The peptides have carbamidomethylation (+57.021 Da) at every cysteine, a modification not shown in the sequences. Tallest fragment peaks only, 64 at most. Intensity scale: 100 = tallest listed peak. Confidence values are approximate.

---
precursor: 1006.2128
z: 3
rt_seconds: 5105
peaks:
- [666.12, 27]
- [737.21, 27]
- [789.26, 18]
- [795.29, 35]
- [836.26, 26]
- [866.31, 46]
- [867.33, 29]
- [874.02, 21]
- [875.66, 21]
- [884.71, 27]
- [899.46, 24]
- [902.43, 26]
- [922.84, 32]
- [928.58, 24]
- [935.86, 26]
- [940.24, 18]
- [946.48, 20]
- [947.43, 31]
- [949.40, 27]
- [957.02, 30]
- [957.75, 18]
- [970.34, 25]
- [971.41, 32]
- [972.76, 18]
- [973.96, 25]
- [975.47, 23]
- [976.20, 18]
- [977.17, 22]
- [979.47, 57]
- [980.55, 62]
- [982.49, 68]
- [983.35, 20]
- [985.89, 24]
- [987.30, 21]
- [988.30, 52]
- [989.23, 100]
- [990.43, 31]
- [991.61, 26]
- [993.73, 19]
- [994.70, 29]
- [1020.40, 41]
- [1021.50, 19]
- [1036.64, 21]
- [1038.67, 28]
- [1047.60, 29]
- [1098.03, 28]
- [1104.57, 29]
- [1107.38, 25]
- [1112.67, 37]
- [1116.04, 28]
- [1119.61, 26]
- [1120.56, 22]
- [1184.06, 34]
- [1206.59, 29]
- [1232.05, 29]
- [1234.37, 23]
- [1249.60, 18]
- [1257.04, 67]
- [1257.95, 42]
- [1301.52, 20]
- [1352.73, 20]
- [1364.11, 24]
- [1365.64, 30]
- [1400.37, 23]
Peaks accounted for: 666.12 is y6, 795.29 is y7, 866.31 is y8, 979.47 is y9, 1107.38 is y10, 1249.60 is y12, 1047.60 is y21^2, 1352.73 is y27^2, 1036.64 is b10, 1400.37 is b28^2, 884.71 is b18^2 or y17^2, 867.33 is y8 13C
Proposed peptide: ALKLDGLVIIGGVTSNTDAAQLAETFAEAK
Probability correct: 0.90
Next best: -
Chemical formula: C133H222N34O45
Monoisotopic mass: 3015.6128 Da
Precursor mass error: +1.2 ppm
Matched intensity: 19%
Precursor neutral mass: 3015.617 Da

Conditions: The peptides come from proteins digested with trypsin. How were the ions fragmented? By CID. Fragments were measured at unit resolution, so match them within 0.5 m/z.